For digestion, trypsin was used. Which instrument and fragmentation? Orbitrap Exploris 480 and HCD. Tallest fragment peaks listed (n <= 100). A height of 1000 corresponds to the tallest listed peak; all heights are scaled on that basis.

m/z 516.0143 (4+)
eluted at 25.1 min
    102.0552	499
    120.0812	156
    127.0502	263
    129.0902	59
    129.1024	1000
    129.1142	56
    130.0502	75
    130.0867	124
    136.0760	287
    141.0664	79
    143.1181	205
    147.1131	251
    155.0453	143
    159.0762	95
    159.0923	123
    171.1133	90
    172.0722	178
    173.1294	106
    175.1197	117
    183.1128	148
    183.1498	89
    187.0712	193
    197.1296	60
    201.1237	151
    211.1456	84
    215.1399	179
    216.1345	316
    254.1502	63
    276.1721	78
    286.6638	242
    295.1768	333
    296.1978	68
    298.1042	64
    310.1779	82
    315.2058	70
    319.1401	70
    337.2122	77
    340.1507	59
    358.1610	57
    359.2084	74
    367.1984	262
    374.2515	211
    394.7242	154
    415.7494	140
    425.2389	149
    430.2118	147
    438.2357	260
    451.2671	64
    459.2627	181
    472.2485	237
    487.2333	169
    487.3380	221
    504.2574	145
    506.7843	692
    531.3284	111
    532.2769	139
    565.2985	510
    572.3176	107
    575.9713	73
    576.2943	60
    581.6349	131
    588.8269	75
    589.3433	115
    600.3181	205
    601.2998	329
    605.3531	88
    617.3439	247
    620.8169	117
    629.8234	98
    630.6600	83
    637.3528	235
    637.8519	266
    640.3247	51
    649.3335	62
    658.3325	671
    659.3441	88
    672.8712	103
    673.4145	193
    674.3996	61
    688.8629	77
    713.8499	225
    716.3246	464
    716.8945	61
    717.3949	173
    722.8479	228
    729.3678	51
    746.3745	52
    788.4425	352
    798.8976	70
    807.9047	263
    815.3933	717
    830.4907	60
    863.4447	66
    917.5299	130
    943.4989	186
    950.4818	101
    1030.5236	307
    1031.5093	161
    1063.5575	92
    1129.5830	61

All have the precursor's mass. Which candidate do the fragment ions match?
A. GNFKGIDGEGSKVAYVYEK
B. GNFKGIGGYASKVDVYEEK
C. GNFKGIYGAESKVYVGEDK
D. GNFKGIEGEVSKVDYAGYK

Candidate D. Matching b and y ions: 9 for A, 9 for B, 9 for C and 23 for D.

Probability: 99%
Explained peaks: [(129.1024, "y1-H2O"), (815.3933, "y7"), (658.3325, "y12++"), (565.2985, "y10++"), (102.0552, "imm. E"), (716.3246, "y6"), (601.2998, "y5"), (216.1345, "int. SK"), (1030.5236, "y9"), (136.0760, "imm. Y"), (807.9047, "y15++"), (367.1984, "y3"), (438.2357, "y4"), (147.1131, "y1"), (617.3439, "b6"), (472.2485, "y8++"), (722.8479, "y13++"), (713.8499, "y13-H2O++"), (600.3181, "b6-NH3"), (143.1181, "int. GI-CO"), (187.0712, "int. EG"), (943.4989, "y8"), (172.0722, "b2"), (487.2333, "b5-NH3"), (1031.5093, "b10"), (120.0812, "imm. F"), (430.2118, "b4-NH3"), (504.2574, "b5"), (155.0453, "b2-NH3"), (581.6349, "y16+++"), (130.0867, "y1-NH3"), (620.8169, "y11-H2O++"), (589.3433, "a6"), (629.8234, "y11++"), (159.0762, "int. EG-CO"), (171.1133, "int. GI"), (630.6600, "y17+++"), (310.1779, "y2"), (276.1721, "int. FK"), (315.2058, "int. VSK"), (798.8976, "y15-H2O++"), (319.1401, "b3"), (863.4447, "y16-NH3++"), (649.3335, "y12-H2O++"), (1129.5830, "y10")]
Probable second peptide in the scan: ELDWLAKR/2 at m/z 515.79, with y1 175.1197, b3 358.1610, y3 374.2515, y4 487.3380, y5 673.4145, y6 788.4425